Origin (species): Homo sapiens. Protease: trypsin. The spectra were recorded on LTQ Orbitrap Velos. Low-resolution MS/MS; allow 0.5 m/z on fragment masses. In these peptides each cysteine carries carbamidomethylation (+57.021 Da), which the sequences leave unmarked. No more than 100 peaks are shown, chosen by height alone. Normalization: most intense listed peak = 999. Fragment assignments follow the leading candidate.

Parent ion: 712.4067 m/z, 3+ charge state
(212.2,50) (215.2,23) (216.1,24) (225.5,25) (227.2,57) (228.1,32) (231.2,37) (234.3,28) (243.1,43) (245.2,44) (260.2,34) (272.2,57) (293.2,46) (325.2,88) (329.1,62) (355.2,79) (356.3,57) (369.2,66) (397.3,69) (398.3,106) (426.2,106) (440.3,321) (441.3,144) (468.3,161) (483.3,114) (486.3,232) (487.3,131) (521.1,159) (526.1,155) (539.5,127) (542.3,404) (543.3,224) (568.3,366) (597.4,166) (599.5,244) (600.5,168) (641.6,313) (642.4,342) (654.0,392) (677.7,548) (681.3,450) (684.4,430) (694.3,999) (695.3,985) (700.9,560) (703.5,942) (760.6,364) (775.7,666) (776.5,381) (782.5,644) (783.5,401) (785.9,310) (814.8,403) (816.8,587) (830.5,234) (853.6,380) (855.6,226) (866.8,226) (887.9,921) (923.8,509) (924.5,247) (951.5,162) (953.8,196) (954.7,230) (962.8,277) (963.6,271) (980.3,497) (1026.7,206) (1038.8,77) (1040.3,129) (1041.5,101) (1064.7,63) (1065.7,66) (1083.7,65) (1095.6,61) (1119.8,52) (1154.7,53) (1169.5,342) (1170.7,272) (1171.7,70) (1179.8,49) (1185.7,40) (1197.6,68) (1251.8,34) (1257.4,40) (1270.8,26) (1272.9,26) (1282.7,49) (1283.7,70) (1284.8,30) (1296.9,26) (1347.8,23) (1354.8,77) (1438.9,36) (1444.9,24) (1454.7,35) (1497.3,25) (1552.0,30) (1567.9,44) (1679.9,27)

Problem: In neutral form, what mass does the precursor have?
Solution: M = (m/z − 1.00728) × 3 = 2134.198 Da.

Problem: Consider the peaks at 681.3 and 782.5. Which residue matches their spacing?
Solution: With a residue mass of 101.0, threonine (T) matches the gap of 101.2.

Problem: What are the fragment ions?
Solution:
- 212.2: y(2)
- 325.2: y(3)
- 440.3: y(4)
- 568.3: y(5)
- 681.3: y(6)
- 782.5: y(7)
- 853.6: y(8)
- 1095.6: y(10)
- 272.2: b(3)
- 486.3: b(5)
- 599.5: b(6)
- 521.1: b(10)^2
- 1282.7: b(12)
- 677.7: b(13)^2
- 1454.7: b(14)
- 1567.9: b(15)
- 962.8: b(18)^2
- 539.5: y(10)-H2O^2
- 369.2: b(4)-H2O
- 468.3: b(5)-H2O
- 775.7: b(15)-H2O^2
- 953.8: b(18)-H2O^2
- 783.5: y(7) 13C

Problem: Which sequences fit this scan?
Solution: SALDVLSQILELATLQDIGK[+8.0142]
Posterior probability: 0.99
Could also be: n/a

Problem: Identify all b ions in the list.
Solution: b3, b5, b6, b10, b12, b13, b14, b15 and b18.

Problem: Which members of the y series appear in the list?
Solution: y2, y3, y4, y5, y6, y7, y8 and y10.